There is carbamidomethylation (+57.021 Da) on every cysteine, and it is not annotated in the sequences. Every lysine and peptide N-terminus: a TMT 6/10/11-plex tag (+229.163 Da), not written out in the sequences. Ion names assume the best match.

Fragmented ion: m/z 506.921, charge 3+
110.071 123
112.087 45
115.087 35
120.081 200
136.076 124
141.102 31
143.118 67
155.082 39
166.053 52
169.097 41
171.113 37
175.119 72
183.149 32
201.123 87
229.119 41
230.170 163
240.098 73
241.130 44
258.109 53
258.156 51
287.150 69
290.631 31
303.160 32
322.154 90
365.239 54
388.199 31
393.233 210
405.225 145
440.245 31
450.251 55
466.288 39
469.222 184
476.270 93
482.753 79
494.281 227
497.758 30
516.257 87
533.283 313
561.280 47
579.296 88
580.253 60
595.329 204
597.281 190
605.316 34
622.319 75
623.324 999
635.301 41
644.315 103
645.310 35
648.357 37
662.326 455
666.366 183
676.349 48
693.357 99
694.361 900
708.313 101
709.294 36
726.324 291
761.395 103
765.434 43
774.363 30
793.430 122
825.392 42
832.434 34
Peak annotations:
y1 +M(ox)	166.053
y2 +R	322.154
y3 +F	469.222
y4 +Q	597.281
y5 +E	726.324
y6 +V	825.392
b1 +Y	393.233
b2 +T	494.281
b3 +E	623.324
b4 +A	694.361
b5 +V	793.430
y2-CH4SO	258.156
y3-CH4SO	405.225
y4-CH4SO	533.283
y4-NH3	580.253
y4-NH3^2+	290.631
y5-CH4SO	662.326
y5-H2O	708.313
y5-NH3	709.294
y6-CH4SO	761.395
y7-CH4SO	832.434
b2-H2O	476.270
b3-H2O	605.316
b4-H2O	676.349
a1	365.239
a2	466.288
a3	595.329
a4	666.366
a5	765.434
internal-AV-CO	143.118
internal-AV	171.113
internal-VE-CO	201.123
internal-VE	229.119
internal-EQ-H2O	240.098
internal-EQ	258.109
internal-EQFR	561.280
R-NH3 immonium	112.087
F immonium	120.081
Y immonium	136.076
cleaved tag	230.170
Candidate: YTEAVEQFRM(ox)
How sure: near certain, 99%
Alternatives: none found
Modified residues: oxidation on M10
Molecular formula: C64[13C]4H104N15[15N]O21S
Calculated mass: 1517.7387 Da
Explained intensity: 82%
Protein match: Carboxysome shell protein CcmK2 (ccmK2, Q03511)
Protein positions: 93-102

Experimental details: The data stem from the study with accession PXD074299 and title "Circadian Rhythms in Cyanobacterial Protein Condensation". Organism(s): Synechococcus elongatus PCC 7942 = FACHB-805. Experimental condition: strain: PCC 7942; time: dawn; extract: insoluble pellet fraction. Protein digestion was performed with trypsin. Instrument = Orbitrap Fusion Lumos; fragmentation = HCD.